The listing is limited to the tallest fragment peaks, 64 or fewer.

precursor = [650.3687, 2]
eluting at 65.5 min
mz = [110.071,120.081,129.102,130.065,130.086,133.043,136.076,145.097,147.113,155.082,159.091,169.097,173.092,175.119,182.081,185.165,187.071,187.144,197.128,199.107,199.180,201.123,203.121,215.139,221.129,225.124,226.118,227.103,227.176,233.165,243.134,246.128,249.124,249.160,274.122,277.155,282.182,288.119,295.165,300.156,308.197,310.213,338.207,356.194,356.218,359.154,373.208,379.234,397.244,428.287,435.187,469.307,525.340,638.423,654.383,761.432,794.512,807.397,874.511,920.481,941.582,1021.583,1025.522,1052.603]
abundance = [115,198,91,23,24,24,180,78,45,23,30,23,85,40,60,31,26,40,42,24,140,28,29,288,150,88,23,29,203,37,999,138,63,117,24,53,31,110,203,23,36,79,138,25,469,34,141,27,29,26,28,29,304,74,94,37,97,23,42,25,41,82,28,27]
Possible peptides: {"TADAFGVLPPIAK": "confident, 99%"}
Modified residues: none | Elemental formula: C61H98N14O17 | Calculated monoisotopic mass: 1298.7234 Da | Precursor mass error: -0.5 ppm | Explained intensity: 21% | Cleavages seen: 8 of 12 | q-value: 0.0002
Peak identities:
120.081	imm(F)
129.102	y(1)-H2O
130.086	y(1)-NH3
145.097	a(2)
147.113	y(1)
155.082	b(2)-H2O
173.092	b(2)
201.123	y(2)-NH3
288.119	b(3)
359.154	b(4)
428.287	y(4)
525.340	y(5)
638.423	y(6)
794.512	y(8)
941.582	y(9)

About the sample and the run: Protease: trypsin. Instrument used: Orbitrap Exploris 480. Fragmentation used: HCD.